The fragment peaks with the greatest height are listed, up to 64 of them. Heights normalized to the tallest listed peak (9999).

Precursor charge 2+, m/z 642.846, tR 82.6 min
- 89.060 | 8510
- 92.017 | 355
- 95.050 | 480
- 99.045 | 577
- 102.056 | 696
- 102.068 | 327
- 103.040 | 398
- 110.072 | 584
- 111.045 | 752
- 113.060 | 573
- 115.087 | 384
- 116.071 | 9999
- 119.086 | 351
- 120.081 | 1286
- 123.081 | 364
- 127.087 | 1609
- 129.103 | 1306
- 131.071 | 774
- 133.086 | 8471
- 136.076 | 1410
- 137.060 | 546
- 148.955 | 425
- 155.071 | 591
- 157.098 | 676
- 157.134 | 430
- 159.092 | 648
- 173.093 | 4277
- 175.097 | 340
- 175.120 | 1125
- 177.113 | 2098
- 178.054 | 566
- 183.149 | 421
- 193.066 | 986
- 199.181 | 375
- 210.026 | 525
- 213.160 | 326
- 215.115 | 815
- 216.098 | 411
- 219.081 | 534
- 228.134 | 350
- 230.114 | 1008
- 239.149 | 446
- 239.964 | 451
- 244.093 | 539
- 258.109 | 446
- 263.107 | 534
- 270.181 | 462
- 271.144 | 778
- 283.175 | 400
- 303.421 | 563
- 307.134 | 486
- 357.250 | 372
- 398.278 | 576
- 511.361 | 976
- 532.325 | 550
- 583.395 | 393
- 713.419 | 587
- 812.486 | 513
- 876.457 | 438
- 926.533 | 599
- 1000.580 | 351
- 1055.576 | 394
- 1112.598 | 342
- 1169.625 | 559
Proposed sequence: KGVLISDVNEGGP
Assignment confidence: near certain
Molecular formula: C55H93N15O20 | Matched intensity: 31% | Cleavages seen: 8 of 12 | From protein: Protease Do (degP, A0A0S4KWP4) | Location: 315-327 | Organism: Candidatus Nitrospira | Measured neutral mass: 1283.677 Da
Marked peaks: {"y1 +P": 116.07, "y2 +G": 173.09, "y3 +G": 230.11, "b4": 398.28, "b5 +I": 511.36, "b7 +SD": 713.42, "b8 +V": 812.49, "b9 +N": 926.53, "b10 +E": 1055.58, "b11 +G": 1112.60, "b12 +G": 1169.63, "int EGG": 244.09, "int GVL": 270.18, "E immonium": 102.06}

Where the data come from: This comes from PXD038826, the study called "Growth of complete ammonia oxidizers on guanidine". Species of origin: Candidatus Nitrospira inopinata. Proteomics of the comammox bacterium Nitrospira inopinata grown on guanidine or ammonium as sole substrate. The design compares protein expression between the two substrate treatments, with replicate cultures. The peptides result from digestion with trypsin. Precursors were fragmented using HCD; instrument: Q Exactive HF.